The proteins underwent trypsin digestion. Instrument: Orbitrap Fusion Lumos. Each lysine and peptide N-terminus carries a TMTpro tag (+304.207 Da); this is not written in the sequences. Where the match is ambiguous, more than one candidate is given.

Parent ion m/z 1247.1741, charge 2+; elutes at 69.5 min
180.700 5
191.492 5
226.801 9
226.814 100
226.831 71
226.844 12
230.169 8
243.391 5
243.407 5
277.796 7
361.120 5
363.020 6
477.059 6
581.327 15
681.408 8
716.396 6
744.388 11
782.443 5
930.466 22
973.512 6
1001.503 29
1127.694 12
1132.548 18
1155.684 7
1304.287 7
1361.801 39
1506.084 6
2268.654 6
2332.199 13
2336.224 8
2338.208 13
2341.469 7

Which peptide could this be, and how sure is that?
- FEYWAMPHKDEK	confident

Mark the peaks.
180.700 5 ?
191.492 5 ?
226.801 9 ?
226.814 100 ?
226.831 71 ?
226.844 12 ?
230.169 8 ?
243.391 5 ?
243.407 5 ?
277.796 7 ?
361.120 5 ?
363.020 6 ?
477.059 6 ?
581.327 15 b2
681.408 8 y6(2+)
716.396 6 a3
744.388 11 b3
782.443 5 y8(2+)
930.466 22 b4
973.512 6 a5
1001.503 29 b5
1127.694 12 y4
1132.548 18 b6
1155.684 7 ?
1304.287 7 ?
1361.801 39 y6
1506.084 6 ?
2268.654 6 ?
2332.199 13 ?
2336.224 8 ?
2338.208 13 ?
2341.469 7 ?

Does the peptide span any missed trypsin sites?
1 (after K9).

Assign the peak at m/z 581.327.
m/z 581.327 is identified as b2, representing the first 2 residues (FE), charge 1+.